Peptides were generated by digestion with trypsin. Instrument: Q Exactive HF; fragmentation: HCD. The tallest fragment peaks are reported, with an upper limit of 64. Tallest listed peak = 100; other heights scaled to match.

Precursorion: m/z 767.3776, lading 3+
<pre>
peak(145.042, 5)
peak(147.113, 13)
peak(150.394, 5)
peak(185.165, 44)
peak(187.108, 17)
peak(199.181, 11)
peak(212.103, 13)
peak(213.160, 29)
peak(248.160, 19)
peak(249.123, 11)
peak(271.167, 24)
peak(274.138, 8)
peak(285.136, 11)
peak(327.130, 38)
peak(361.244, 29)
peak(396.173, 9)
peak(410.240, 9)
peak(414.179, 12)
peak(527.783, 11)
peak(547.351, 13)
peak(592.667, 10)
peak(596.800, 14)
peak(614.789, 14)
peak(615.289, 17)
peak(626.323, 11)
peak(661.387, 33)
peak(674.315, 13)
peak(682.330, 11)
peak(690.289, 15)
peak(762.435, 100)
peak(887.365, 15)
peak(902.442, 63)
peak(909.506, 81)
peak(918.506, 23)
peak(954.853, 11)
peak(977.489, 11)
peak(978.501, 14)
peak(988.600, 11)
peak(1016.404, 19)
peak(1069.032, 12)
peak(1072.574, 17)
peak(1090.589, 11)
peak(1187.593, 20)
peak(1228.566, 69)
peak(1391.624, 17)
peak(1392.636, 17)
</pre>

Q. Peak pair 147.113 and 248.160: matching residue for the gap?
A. The separation is 101.047, consistent with threonine (T) at residue mass 101.048.

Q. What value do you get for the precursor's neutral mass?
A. 2299.111 Da; that is (m/z − 1.00728) times 3.

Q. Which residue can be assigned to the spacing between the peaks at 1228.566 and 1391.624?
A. For a gap of 163.058, the match is tyrosine (Y), with residue mass 163.063.

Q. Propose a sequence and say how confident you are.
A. VLEFHFEPNDYFTNSVLTK
Estimated confidence: 99%
Not ruled out: none close

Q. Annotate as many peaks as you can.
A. 147.113 = y1; 248.160 = y2; 361.244 = y3; 547.351 = y5; 661.387 = y6; 762.435 = y7; 909.506 = y8; 1072.574 = y9; 1187.593 = y10; 213.160 = b2; 626.323 = b5; 902.442 = b7; 1228.566 = b10; 614.789 = b10 2+; 1391.624 = b11; 527.783 = y9-H2O 2+; 185.165 = a2; 187.108 = internal SV; 212.103 = internal PN; 249.123 = internal FT; 285.136 = internal FH; 327.130 = internal PND; 414.179 = internal EFH; 615.289 = b10 2+ M+1; 1392.636 = b11 M+1

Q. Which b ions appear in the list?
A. b2, b5, b7, b10 and b11.

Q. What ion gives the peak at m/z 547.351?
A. Ion y5 is the peak at m/z 547.351: the last 5 residues (SVLTK), charge 1+.